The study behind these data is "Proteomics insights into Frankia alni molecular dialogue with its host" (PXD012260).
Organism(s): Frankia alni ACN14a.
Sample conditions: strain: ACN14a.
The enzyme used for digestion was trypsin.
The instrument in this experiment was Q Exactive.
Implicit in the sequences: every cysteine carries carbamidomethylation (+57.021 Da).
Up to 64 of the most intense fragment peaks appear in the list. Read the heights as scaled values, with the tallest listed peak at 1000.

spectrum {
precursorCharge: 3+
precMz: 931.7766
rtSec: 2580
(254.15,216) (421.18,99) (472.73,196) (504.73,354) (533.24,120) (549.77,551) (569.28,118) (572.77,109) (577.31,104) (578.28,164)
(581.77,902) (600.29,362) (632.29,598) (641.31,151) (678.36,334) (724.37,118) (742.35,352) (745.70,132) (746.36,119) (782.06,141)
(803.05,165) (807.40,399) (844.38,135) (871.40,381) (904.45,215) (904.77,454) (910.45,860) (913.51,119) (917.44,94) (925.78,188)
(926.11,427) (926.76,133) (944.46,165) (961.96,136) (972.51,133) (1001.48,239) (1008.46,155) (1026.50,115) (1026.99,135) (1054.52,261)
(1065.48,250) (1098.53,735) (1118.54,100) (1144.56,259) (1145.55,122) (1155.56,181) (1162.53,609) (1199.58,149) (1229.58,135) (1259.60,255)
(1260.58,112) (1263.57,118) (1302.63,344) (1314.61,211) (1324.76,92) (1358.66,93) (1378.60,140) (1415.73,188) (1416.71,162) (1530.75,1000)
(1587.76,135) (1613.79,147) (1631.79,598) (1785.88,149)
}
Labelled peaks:
y5	641.31
y6 +T	742.35
y7 +E	871.40
y8 +H	1008.46
y8(2+)	504.73
y9 +G	1065.48
y9(2+)	533.24
y10 +P	1162.53
y10(2+)	581.77
y11 +T	1263.57
y11(2+)	632.29
y12 +D	1378.60
y13(2+) +I	746.36
b8	844.38
b10 +PI	1054.52
b11 +T	1155.56
b11(2+)	578.28
b12 +F	1302.63
b13 +I	1415.73
b14 +D	1530.75
b15 +T	1631.79
b17 +PG	1785.88
b18(2+) +H	961.96
b19(2+) +E	1026.50
y5-CH4SO	577.31
y6-CH4SO	678.36
y8-CH4SO	944.46
y8-CH4SO(2+)	472.73
y9-CH4SO	1001.48
y10-CH4SO	1098.53
y10-CH4SO(2+)	549.77
y10-H2O(2+)	572.77
y11-CH4SO	1199.58
y11-CH4SO(2+)	600.29
y12-CH4SO	1314.61
b3-H2O	254.15
b11-H2O(2+)	569.28
b15-H2O	1613.79
b15-H2O(2+)	807.40
p-CH4SO(3+)	910.45
p-H2O(3+)	925.78
p-NH3(3+)	926.11
internal PGHE	421.18
Peptide candidates: {"ATVDGDERPITFIDTPGHETFTAM(+15.99)R": 0.99}
Modified residues: oxidation on M24
Formula: C120H185N33O42S
Calculated mass: 2792.3076 Da
Precursor mass error: +0.1 ppm
Bonds covered: 12 of 24
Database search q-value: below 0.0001
Protein match: Translation initiation factor IF-2 (infB, Q0RDS4)
Species: Frankia alni
Precursor neutral mass: 2792.308 Da
Residues whose order the peaks leave open: A1-R8, P9-I10, F21-R25